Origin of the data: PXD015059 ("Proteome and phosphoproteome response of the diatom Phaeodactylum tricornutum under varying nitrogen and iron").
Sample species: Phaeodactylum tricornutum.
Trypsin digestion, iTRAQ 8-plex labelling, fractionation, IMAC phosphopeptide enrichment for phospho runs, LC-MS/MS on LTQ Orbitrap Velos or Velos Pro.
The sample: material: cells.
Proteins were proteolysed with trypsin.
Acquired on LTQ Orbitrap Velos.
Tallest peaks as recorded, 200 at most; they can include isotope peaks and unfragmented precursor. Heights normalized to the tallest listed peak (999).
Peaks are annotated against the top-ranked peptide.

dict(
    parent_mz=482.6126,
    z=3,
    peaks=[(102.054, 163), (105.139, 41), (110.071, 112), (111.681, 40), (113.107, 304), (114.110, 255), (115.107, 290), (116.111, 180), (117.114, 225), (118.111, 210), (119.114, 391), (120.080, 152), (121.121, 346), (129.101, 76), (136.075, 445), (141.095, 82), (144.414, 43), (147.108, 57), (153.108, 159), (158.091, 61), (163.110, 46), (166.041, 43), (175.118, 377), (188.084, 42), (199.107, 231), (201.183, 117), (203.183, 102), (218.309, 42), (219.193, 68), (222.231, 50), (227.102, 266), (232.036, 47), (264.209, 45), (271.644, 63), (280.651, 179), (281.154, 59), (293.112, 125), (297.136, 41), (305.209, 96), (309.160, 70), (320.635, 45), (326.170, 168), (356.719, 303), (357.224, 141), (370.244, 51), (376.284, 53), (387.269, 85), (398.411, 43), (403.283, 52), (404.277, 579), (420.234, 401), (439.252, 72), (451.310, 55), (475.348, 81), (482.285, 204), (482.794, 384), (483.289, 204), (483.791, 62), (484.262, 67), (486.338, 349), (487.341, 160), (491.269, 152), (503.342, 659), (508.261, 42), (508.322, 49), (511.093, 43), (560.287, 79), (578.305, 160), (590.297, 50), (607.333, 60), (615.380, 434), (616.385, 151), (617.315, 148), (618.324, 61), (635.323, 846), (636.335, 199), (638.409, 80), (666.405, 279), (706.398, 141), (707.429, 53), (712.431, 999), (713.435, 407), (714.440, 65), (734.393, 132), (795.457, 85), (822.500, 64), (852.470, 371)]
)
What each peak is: 102.05: E immonium, 113.11: reporter ion, 114.11: reporter ion, 115.11: reporter ion, 116.11: reporter ion, 117.11: reporter ion, 118.11: reporter ion, 119.11: reporter ion, 121.12: reporter ion, 158.09: y1-NH3, 175.12: y1, 199.11: internal PE-CO, 227.10: internal PE, 305.21: intact tag, 326.17: internal VPE, 356.72: y6++, 357.22: y6++ isotope, 370.24: y3-NH3, 387.27: y3, 420.23: b1, 439.25: internal PEVL, 486.34: y4, 487.34: y4 isotope, 491.27: b2, 578.31: b3, 607.33: a4, 615.38: y5, 616.39: y5 isotope, 617.32: b4-H2O, 618.32: b4-H2O isotope, 635.32: b4, 706.40: a5, 712.43: y6, 713.44: y6 isotope, 714.44: y6 2nd isotope, 734.39: b5
Match: (itraq8)-DASGVPEVLVR
How sure: confident
Modified residues: an iTRAQ 8-plex tag on the N-terminus; Calculated monoisotopic mass: 1444.8192 Da; Backbone bonds with an ion: 9 of 10; Protein match: Plastid lipid-associated protein/fibrillin conserved domain-containing protein (PTTT1_LOCUS11711, A0A8J9S553); Residues: 275-285; Precursor neutral mass: 1444.816 Da